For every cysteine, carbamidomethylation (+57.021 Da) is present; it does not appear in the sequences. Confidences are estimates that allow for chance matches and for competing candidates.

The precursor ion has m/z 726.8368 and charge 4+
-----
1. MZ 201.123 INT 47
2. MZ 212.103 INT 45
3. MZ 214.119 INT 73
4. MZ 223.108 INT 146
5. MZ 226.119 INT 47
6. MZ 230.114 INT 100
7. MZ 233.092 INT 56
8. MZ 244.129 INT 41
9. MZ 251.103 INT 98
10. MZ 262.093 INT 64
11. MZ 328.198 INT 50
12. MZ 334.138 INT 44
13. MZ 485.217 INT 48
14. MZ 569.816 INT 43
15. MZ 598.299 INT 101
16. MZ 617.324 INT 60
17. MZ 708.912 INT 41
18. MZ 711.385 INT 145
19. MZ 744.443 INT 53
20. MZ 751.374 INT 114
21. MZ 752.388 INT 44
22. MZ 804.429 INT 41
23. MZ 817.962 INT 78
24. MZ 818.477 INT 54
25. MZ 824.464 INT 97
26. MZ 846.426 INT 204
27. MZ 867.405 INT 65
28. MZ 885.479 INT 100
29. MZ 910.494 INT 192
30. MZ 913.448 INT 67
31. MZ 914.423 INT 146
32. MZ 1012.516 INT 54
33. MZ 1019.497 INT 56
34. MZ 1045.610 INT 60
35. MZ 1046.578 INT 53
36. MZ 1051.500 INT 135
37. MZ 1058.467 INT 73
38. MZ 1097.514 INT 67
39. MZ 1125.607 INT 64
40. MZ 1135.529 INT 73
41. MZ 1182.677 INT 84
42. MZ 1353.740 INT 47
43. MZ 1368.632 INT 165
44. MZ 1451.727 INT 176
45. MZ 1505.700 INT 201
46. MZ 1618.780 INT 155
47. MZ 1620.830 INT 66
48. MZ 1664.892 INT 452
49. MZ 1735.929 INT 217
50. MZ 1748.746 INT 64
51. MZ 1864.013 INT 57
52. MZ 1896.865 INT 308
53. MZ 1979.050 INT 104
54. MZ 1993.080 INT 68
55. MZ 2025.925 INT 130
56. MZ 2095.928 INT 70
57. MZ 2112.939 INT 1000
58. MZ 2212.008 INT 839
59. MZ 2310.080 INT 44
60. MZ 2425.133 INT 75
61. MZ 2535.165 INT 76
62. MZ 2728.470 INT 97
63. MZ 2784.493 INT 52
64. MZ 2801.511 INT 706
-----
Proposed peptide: YSTQNVVSEYDLHSVMHYSNNAFAK
Est. probability: 99%
Other contenders: none in contention
Calculated monoisotopic mass: 2903.3185 Da
Precursor error: -0.1 ppm
Explained intensity: 50%
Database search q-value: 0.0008
Assigned peaks:
m/z 751.37: y7+
m/z 914.42: y8+
m/z 1051.50: y9+
m/z 1368.63: y12+
m/z 1505.70: y13+
m/z 1618.78: y14+
m/z 867.41: y15++
m/z 1896.87: y16+
m/z 2025.93: y17+
m/z 2112.94: y18+
m/z 2212.01: y19+
m/z 2425.13: y21+
m/z 251.10: b2+
m/z 201.12: y2-NH3+
m/z 2095.93: y18-NH3+
m/z 1097.51: y19-H2O++
m/z 2535.17: y22-H2O+
m/z 233.09: b2-H2O+
m/z 334.14: b3-H2O+
m/z 223.11: a2+
m/z 212.10: TQ-H2O internal
m/z 214.12: NV internal
m/z 230.11: TQ internal

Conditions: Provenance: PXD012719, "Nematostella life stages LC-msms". Sample source (organism): Nematostella vectensis. The digestion used trypsin. MS/MS acquired on Q Exactive. These are deconvoluted peaks, so an ion of higher charge, the precursor included, can appear at its 1+ m/z.